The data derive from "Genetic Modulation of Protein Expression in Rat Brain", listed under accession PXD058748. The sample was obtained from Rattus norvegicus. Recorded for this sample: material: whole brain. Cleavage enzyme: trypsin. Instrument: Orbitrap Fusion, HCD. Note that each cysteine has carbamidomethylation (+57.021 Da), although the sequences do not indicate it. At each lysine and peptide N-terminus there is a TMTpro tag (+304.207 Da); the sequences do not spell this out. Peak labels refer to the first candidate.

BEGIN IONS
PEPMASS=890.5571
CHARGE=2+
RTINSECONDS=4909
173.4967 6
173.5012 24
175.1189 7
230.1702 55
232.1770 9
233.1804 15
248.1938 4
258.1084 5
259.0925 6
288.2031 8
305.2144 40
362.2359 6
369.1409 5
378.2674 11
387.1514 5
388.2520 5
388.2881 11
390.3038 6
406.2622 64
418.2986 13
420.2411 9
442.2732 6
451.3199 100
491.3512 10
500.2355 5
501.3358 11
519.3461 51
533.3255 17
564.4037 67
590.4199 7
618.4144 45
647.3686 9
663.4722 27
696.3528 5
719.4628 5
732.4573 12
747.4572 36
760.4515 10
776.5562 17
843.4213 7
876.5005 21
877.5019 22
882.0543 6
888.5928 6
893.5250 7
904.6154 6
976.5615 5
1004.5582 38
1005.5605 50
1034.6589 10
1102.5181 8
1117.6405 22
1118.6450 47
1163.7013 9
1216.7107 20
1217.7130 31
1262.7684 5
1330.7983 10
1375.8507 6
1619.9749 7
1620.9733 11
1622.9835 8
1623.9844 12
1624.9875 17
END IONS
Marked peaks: 451.3199 -> y1 +K, 564.4037 -> y2 +L, 663.4722 -> y3 +V, 776.5562 -> y4 +L, 904.6154 -> y5 +Q, 406.2622 -> b1 +T, 519.3461 -> b2 +I, 618.4144 -> b3 +V, 747.4572 -> b4 +E, 876.5005 -> b5 +E, 1004.5582 -> b6 +Q, 1117.6405 -> b7 +L, 1216.7107 -> b8 +V, 501.3358 -> b2-H2O, 378.2674 -> a1, 491.3512 -> a2, 590.4199 -> a3, 719.4628 -> a4, 976.5615 -> a6, 258.1084 -> internal-EQ, 259.0925 -> internal-EE, 369.1409 -> internal-EEQ-H2O, 387.1514 -> internal-EEQ, 500.2355 -> internal-EEQL, 305.2144 -> intact tag, 877.5019 -> b5 M+1
Proposed peptide: TIVEEQLVLK
Reliability: 99%
Modified residues: only the fixed ones | Chemical formula: C69[13C]14H144N14[15N]4O23 | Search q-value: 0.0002 | Order taken from the database: none